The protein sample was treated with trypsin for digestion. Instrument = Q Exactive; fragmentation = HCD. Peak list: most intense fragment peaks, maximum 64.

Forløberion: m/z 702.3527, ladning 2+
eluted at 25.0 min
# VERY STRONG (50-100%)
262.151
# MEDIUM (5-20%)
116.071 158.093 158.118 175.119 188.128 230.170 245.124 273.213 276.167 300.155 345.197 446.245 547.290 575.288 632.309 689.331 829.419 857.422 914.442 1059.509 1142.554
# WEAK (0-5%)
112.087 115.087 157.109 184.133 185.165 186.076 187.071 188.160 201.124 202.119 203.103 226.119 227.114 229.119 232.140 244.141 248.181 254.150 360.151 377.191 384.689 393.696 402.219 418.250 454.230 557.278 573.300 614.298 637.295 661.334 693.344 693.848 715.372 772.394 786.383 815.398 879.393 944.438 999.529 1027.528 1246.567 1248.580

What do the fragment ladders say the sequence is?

The neutral mass is 1402.691 Da for the 2+ precursor at m/z 702.3527.

The y ions, taken from the C-terminus, build up from water plus a proton (19.018):
y1 175.119: +156.101 = R
y2 262.151: +87.032 = S
y 715.372: +453.221 = an unread stretch
y 772.394: +57.022 = G
y 829.419: +57.025 = G
y 1059.509: +230.090 = a gap, perhaps E + T, or M + V
Going from the last y ion to the whole peptide (MH+): 344.19 = D with the terminal +229.16

b series | from N-terminus | start H+ (1.007):
b1 345.197: +344.190 = D with the terminal +229.16
b2 446.245: +101.048 = T
b3 575.288: +129.043 = E
b4 632.309: +57.021 = G
b5 689.331: +57.022 = G
b6 786.383: +97.052 = P
b7 857.422: +71.039 = A
b8 914.442: +57.020 = G
b9 1027.528: +113.086 = L/I
b10 1142.554: +115.026 = D
The gap from the last b ion to the whole peptide (MH+, less water) is 243.13, which corresponds to a gap, perhaps R + S

The assignment is (tmt)-DTEGGPAGLDSR, and calculation gives its mass as 1402.689 Da. The mass differences alone cannot distinguish L from I.

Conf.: firm, 99%
Assignments:
mz,ion
112.087,immonium R-NH3
157.109,y1-H2O
158.093,y1-NH3
175.119,y1
187.071,int EG
201.124,int LD-CO
226.119,int GPA
229.119,int LD
230.170,cleaved tag
244.141,y2-H2O
245.124,y2-NH3
262.151,y2
345.197,b1
360.151,y3-NH3
418.250,a2
446.245,b2
454.230,int PAGLD
557.278,b3-H2O
575.288,b3
614.298,b4-H2O
632.309,b4
661.334,a5
689.331,b5
693.344,precursor-H2O²⁺
693.848,precursor-H2O²⁺ iso1
715.372,y7
772.394,y8
786.383,b6
829.419,y9
857.422,b7
914.442,b8
999.529,a9
1027.528,b9
1059.509,y11
1142.554,b10